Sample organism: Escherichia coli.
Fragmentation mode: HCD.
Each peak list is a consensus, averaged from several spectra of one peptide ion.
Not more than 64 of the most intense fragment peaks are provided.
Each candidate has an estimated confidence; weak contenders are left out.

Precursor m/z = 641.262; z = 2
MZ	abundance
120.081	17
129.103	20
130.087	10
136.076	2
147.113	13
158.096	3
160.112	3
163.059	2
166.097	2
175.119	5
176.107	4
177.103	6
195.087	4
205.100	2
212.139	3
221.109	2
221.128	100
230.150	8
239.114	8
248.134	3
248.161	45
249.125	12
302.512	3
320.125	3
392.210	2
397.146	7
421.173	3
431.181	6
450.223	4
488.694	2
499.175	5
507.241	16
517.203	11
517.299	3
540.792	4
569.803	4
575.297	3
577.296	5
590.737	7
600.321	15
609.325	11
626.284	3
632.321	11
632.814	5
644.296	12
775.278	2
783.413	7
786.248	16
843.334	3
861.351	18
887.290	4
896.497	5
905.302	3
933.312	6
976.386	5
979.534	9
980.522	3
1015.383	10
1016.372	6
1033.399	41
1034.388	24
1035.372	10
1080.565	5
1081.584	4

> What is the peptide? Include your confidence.
TFGDGC(+57.02)HGSDTK
Probability correct: 99%
Other candidates: nothing close

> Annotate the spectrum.
120.081 Imm-F; 129.103 y1-H2O; 130.087 y1-NH3; 147.113 y1; 177.103 int FG-CO; 195.087 int HG; 205.100 int FG; 221.128 a2; 230.150 y2-H2O; 248.161 y2; 249.125 b2; 320.125 int FGD; 397.146 int HGSD; 421.173 b4; 431.181 y8^2; 450.223 y4; 488.694 y9^2; 507.241 y5; 517.203 y10^2; 590.737 y11^2; 626.284 y6-H2O; 644.296 y6; 775.278 b7; 843.334 y8-H2O; 861.351 y8; 976.386 y9; 1015.383 y10-H2O; 1016.372 y10-H2O M+1; 1033.399 y10; 1034.388 y10 M+1

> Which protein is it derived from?
Respiratory nitrate reductase 1 beta chain (narH, P11349), residues 479 to 490.